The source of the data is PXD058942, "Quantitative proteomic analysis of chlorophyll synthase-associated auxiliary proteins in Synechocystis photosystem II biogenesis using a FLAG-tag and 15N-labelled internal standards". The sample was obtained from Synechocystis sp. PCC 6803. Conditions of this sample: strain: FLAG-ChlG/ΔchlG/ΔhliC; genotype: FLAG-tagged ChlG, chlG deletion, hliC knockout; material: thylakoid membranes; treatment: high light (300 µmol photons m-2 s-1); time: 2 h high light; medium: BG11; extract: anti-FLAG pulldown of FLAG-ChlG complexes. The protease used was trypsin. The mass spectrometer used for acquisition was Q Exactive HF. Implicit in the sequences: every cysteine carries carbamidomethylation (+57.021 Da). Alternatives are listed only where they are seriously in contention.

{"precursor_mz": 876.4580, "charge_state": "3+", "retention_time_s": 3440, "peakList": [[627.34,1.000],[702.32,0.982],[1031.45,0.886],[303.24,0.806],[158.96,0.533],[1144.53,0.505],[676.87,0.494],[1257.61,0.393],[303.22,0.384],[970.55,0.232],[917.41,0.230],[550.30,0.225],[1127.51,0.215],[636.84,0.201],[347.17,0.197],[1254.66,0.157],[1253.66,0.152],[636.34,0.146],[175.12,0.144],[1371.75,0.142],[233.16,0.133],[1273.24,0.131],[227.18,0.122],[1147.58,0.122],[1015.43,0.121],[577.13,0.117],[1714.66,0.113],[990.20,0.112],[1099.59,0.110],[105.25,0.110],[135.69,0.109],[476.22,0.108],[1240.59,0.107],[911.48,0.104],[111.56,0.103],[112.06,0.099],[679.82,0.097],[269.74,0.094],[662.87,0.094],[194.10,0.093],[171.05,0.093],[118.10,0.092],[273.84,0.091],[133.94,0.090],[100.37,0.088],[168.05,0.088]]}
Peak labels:
175.12 → y1+
476.22 → y3+
702.32 → y5+
917.41 → y7+
1031.45 → y8+
1144.53 → y9+
1257.61 → y10+
970.55 → b9+
1099.59 → b10+
550.30 → b10++
636.34 → b12++
1127.51 → y9-NH3+
1240.59 → y10-NH3+
1253.66 → b12-H2O+
1254.66 → b12-NH3+
627.34 → b12-H2O++
676.87 → b13-H2O++
233.16 → a2+
227.18 → internal IL
Putative peptide: FINGRPTAIEATVILNSQPEWDR
Match confidence: 90%
Mods: none
Elemental formula: C117H183N33O36
Monoisotopic mass: 2626.3503 Da
Mass error: +0.7 ppm
Share of listed intensity explained: 59%
Backbone bonds with an ion: 10 of 22
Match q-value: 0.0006
Source protein: Photosystem II reaction center Psb28 protein (psb28, Q55356)
Species: Synechocystis sp.
Observed mass: 2626.352 Da